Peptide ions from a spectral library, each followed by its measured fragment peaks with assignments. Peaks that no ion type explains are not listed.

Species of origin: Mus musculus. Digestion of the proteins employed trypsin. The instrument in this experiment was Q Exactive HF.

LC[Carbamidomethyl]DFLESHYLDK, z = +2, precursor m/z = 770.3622
110.072 | 29 (imm. H); 120.081 | 31 (imm. F); 129.102 | 40 (y1-H2O); 130.087 | 26 (y1-NH3); 133.043 | 22 (imm. C(cam));
147.113 | 39 (y1); 246.127 | 27 (a2); 262.140 | 55 (y2); 274.122 | 62 (b2); 276.065 | 97 (int(C[Carbamidomethyl]D));
301.129 | 25 (int(HY)); 336.130 | 21 (int(ESH-H2O)); 354.142 | 22 (int(ESH)); 375.223 | 28 (y3); 388.161 | 36 (int(SHY));
389.149 | 100 (b3); 423.134 | 82 (int(C[Carbamidomethyl]DF)); 517.203 | 29 (int(ESHY)); 529.240 | 25 (int(HYLD)); 538.288 | 68 (y4);
675.348 | 48 (y5); 762.379 | 89 (y6); 891.420 | 63 (y7); 1004.505 | 51 (y8); 1151.581 | 80 (y9);
1266.598 | 87 (y10)
Assignment confidence: near certain

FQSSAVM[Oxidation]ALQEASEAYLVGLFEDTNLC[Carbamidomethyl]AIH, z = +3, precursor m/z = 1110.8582
269.161 | 14 (y2); 276.134 | 26 (b2); 288.119 | 22 (int(EAS)); 340.198 | 19 (y3); 345.157 | 15 (b3-H2O);
500.228 | 58 (y4); 613.315 | 19 (y5); 620.304 | 26 (b6); 727.352 | 20 (y6); 767.339 | 22 (b7);
828.403 | 37 (y7); 838.379 | 28 (b8); 943.432 | 43 (y8); 951.461 | 64 (b9); 1072.473 | 46 (y9);
1079.519 | 40 (b10); 1208.557 | 84 (b11); 1219.543 | 93 (y10); 1279.597 | 80 (b12); 1332.628 | 24 (y11);
1366.626 | 13 (b13); 1389.648 | 100 (y12); 1477.675 | 52 (b14-H2O); 1488.717 | 33 (y13); 1566.716 | 58 (b15)
Assignment confidence: near certain

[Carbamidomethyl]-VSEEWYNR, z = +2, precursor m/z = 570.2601
84.045 | 5 (imm. E-H2O); 102.055 | 4 (imm. E); 129.102 | 100 (a1); 136.076 | 14 (imm. Y); 175.119 | 14 (y1);
216.135 | 20 (a2); 226.119 | 7 (b2-H2O); 244.129 | 6 (b2); 272.135 | 3 (y2-NH3); 289.162 | 4 (y2);
452.225 | 9 (y3); 638.305 | 27 (y4); 749.339 | 4 (y5-H2O); 767.346 | 17 (y5); 896.389 | 20 (y6);
965.404 | 4 (b7); 983.422 | 35 (y7)
Assignment confidence: very likely